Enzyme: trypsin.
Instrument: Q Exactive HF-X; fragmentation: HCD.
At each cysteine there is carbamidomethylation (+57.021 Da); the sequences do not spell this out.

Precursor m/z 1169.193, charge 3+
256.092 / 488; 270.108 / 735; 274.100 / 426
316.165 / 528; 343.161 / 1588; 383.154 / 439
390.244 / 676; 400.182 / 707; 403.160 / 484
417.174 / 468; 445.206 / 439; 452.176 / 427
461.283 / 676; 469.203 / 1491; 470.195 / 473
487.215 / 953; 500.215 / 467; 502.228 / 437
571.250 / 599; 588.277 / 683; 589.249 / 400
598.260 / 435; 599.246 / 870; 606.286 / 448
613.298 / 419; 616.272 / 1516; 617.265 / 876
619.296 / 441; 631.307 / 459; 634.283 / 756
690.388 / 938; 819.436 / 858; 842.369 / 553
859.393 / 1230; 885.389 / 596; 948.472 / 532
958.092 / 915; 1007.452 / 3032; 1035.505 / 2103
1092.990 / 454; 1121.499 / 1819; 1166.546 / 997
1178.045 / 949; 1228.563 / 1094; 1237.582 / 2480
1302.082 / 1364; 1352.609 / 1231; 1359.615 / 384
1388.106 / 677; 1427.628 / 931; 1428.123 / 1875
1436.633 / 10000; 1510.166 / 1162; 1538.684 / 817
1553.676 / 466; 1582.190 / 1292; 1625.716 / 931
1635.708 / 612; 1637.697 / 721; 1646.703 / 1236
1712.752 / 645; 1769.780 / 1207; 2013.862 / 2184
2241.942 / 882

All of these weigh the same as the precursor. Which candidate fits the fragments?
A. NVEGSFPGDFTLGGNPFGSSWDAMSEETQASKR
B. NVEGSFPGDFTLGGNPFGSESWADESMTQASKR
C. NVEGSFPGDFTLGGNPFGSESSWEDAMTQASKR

Result: A, NVEGSFPGDFTLGGNPFGSSWDAMSEETQASKR. b and y ions matched to peaks: 32 for A, 26 for B and 26 for C.

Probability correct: 0.99
Interpreted peaks:
y3+ +SKR: 390.24
y4+ +A: 461.28
y6+ +TQ: 690.39
y7+ +E: 819.44
y8+ +E: 948.47
y9+ +S: 1035.51
y10+ +M: 1166.55
y11+ +A: 1237.58
y11++: 619.30
y12+ +D: 1352.61
y13+ +W: 1538.68
y14+ +S: 1625.72
y15+ +S: 1712.75
y16+ +G: 1769.78
y16++: 885.39
y18++ +PF: 1007.45
y20++ +GN: 1092.99
y21++ +G: 1121.50
y22++ +L: 1178.05
y23++ +T: 1228.56
y24++ +F: 1302.08
y25++ +D: 1359.62
y26++ +G: 1388.11
y27++ +P: 1436.63
y28++ +F: 1510.17
y29++ +S: 1553.68
y30++ +G: 1582.19
y31++ +E: 1646.70
b3+ +NVE: 343.16
b4+ +G: 400.18
b5+ +S: 487.22
b6+ +F: 634.28
y27-H2O++: 1427.63
y27-NH3++: 1428.12
y31-H2O++: 1637.70
b4-NH3+: 383.15
b5-H2O+: 469.20
b5-NH3+: 470.20
b6-H2O+: 616.27
b6-NH3+: 617.27
a6+: 606.29
internal PGD: 270.11
internal FPGD: 417.17
internal PGDFTL: 631.31